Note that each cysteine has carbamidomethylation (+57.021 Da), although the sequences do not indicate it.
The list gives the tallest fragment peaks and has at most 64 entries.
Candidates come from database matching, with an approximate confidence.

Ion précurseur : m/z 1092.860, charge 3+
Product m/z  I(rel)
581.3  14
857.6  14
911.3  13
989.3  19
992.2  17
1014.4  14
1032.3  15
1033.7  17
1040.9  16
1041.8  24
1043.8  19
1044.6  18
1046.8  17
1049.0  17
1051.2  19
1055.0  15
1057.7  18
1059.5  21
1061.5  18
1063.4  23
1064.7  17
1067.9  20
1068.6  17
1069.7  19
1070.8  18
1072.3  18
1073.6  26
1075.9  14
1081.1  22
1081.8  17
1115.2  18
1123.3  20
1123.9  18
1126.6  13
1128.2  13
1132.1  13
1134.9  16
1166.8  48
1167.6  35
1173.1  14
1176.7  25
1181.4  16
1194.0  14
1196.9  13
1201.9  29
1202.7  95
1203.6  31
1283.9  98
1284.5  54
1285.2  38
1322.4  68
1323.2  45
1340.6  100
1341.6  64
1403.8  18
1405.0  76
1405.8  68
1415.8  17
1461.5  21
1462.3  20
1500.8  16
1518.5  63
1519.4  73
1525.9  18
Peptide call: QINLELYASYVYLSMSCYFDRDDVALK (prob. 0.90)
Mods: only the fixed ones | Formula: C148H222N34O46S2 | Monoisotopic mass: 3275.5519 Da | Bond coverage: 10 of 26 | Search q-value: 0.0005 | Protein: Ferritin heavy chain (Fth1, P09528) | Protein positions: 24-50 | Taxon: Mus musculus | Residues whose order the peaks leave open: Q1-I2, Y12-K27
Peak identities: 581.3 (b5-NH3), 992.2 (y16^2), 1041.8 (y17^2), 1061.5 (y9-NH3), 1123.3 (y18^2), 1166.8 (y19^2), 1201.9 (y20^2), 1283.9 (y21^2), 1340.6 (y22^2), 1405.0 (y23^2), 1461.5 (y24^2), 1518.5 (y25^2)

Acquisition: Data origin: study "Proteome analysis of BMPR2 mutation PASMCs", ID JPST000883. Sample: Mus musculus. The sample: material: pulmonary artery smooth muscle cells; treatment: hypoxia. The protease used was trypsin. Which instrument? Orbitrap Fusion ETD. Fragment tolerance: 0.5 m/z.